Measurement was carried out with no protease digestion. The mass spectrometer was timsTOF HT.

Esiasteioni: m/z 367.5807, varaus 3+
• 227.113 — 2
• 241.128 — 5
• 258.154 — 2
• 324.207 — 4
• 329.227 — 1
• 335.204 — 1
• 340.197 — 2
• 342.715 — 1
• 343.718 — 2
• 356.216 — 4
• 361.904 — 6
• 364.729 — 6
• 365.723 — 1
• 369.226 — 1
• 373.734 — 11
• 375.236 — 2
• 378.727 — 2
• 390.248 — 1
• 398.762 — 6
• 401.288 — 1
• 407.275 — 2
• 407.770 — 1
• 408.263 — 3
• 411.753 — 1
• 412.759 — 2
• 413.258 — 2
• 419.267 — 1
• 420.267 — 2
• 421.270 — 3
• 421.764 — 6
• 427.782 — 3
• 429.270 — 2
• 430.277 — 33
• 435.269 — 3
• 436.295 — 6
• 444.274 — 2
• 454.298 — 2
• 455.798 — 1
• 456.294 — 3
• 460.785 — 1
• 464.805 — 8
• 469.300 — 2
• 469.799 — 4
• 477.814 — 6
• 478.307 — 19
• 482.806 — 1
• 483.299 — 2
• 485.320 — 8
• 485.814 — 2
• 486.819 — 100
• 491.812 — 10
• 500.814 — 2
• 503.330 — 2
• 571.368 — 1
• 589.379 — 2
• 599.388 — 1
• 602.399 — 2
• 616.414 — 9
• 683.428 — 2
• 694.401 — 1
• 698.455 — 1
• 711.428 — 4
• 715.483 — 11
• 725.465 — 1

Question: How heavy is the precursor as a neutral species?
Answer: Using (m/z − 1.00728) × 3, the mass is 1099.720 Da.

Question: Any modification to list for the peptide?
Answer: No.

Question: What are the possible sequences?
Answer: KTRVKSRIL - 90%; else TRVKSRILK - 10%
More than one peptide fits the precursor and some of the fragments.

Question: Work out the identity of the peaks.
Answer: {"y8^2": 486.819, "y8-NH3^2": 478.307, "y6": 715.483, "y5": 616.414, "b4": 485.320, "prec-NH3^3": 361.904, "y7^2": 436.295, "y8-H2O^2": 477.814, "y7-NH3^2": 427.782, "b7-NH3^2": 420.267, "y3": 401.288, "y5-NH3": 599.388, "b3-NH3": 369.226, "y6-NH3": 698.455}

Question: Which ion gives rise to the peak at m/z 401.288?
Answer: That peak, m/z 401.288, is y3: the last 3 residues (RIL), charge 1+.

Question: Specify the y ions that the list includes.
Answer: y3, y5, y6, y7 and y8.

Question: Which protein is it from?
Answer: Seminal vesicle secretory protein 5 (Svs5, P30933), residues 113 to 121.

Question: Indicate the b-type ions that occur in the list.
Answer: b4.